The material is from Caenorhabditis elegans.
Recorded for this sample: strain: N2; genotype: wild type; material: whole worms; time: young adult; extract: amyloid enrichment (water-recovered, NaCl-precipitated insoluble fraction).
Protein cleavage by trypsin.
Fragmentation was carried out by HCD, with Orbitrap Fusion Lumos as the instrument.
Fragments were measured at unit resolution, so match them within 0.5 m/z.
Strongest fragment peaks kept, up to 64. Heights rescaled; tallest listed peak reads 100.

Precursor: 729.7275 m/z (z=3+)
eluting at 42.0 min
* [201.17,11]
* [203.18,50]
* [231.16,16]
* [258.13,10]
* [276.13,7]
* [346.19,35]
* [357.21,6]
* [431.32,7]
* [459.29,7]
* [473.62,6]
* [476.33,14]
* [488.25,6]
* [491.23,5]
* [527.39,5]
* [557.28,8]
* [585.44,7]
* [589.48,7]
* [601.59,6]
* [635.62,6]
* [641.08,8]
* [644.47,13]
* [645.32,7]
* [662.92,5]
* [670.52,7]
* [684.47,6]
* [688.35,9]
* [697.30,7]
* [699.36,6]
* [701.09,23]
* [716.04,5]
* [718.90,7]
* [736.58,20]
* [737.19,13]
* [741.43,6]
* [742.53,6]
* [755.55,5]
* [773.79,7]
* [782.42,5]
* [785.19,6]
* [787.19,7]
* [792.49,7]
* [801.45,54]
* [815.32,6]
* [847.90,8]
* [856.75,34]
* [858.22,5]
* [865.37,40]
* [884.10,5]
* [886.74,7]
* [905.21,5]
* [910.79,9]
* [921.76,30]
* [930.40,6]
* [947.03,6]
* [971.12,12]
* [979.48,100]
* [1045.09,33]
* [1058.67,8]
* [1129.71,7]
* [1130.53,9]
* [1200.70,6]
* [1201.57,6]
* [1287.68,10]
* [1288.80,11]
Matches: {"VMDLQEALSAAQNKVISLEK": "almost certain, 99%"}
Molecular formula: C94H163N25O32S
Monoisotopic mass: 2186.1617 Da
Error: -0.5 ppm
Explained intensity: 56%
Bond coverage: 11 of 19
Measured neutral mass: 2186.161 Da
Order not fixed by the main ion series: V1-M2, Q5-E6, Q12-V15, S17-L18, E19-K20
Peak assignments:
* [201.17,11] none
* [203.18,50] a2
* [231.16,16] b2
* [258.13,10] y2-H2O
* [276.13,7] y2
* [346.19,35] b3
* [357.21,6] none
* [431.32,7] a4
* [459.29,7] none
* [473.62,6] none
* [476.33,14] y4
* [488.25,6] none
* [491.23,5] none
* [527.39,5] none
* [557.28,8] none
* [585.44,7] none
* [589.48,7] y5
* [601.59,6] none
* [635.62,6] none
* [641.08,8] none
* [644.47,13] y12++
* [645.32,7] none
* [662.92,5] none
* [670.52,7] y6-H2O
* [684.47,6] none
* [688.35,9] a6 or y6
* [697.30,7] none
* [699.36,6] b6-NH3
* [701.09,23] y13++
* [716.04,5] none
* [718.90,7] none
* [736.58,20] y14++
* [737.19,13] none
* [741.43,6] b14-H2O++
* [742.53,6] none
* [755.55,5] none
* [773.79,7] none
* [782.42,5] none
* [785.19,6] none
* [787.19,7] none
* [792.49,7] none
* [801.45,54] none
* [815.32,6] none
* [847.90,8] none
* [856.75,34] b16++
* [858.22,5] none
* [865.37,40] y16++
* [884.10,5] none
* [886.74,7] none
* [905.21,5] none
* [910.79,9] none
* [921.76,30] y17++
* [930.40,6] none
* [947.03,6] none
* [971.12,12] none
* [979.48,100] y18++
* [1045.09,33] none
* [1058.67,8] y9
* [1129.71,7] none
* [1130.53,9] none
* [1200.70,6] y11
* [1201.57,6] y11 isotope
* [1287.68,10] y12
* [1288.80,11] none